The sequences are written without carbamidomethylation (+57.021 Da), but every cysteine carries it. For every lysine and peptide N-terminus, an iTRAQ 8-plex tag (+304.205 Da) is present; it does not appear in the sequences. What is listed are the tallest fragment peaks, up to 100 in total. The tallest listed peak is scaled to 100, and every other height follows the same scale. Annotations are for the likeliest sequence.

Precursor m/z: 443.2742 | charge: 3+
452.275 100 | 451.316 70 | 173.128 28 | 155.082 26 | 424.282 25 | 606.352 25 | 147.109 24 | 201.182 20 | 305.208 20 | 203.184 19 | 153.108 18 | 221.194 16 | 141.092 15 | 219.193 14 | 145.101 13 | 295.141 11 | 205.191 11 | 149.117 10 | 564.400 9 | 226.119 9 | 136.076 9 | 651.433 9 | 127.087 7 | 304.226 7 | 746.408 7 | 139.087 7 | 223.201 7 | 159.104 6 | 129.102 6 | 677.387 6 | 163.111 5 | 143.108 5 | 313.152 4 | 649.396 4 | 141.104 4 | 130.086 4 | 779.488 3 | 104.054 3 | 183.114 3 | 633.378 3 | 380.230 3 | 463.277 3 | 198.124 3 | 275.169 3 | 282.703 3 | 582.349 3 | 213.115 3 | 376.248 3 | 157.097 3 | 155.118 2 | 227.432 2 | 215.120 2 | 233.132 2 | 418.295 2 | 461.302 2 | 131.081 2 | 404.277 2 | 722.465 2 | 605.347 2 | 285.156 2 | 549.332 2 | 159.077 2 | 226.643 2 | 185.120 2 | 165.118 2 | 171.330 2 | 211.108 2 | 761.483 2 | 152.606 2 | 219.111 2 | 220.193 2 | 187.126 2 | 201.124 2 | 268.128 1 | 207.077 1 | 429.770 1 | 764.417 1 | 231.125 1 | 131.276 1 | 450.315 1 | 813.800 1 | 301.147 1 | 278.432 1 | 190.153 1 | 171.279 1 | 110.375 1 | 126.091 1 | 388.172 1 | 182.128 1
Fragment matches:
451.316: y1+ +K
564.400: y2+ +L
282.703: y2++
651.433: y3+ +S
722.465: y4+ +A
779.488: y5+ +G
452.275: b1+ +F
549.332: b2+ +P
606.352: b3+ +G
677.387: b4+ +A
764.417: b5+ +S
761.483: y5-H2O+
429.770: y6-H2O++
746.408: b5-H2O+
424.282: a1+
649.396: a4+
226.119: int. PGA
305.208: intact tag
Peptide: FPGASLK
Probability correct: 0.99
Other contenders: none
Elemental formula: C48[13C]14H102N14[15N]2O15 | Calculated mass: 1326.8121 Da | Share of listed intensity explained: 44% | Bond coverage: 6 of 6 | Neutral mass: 1326.801 Da

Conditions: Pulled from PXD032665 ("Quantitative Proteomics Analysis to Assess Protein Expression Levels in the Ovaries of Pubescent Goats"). Species: Capra hircus. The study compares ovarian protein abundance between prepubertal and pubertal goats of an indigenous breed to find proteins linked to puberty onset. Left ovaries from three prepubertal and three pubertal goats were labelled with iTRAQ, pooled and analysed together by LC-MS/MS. The sample: strain: Anhui white goat; material: ovary; itraq mix: prepubertal and pubertal ovaries. Proteins were proteolysed with trypsin. What were the spectra measured on? Q Exactive HF.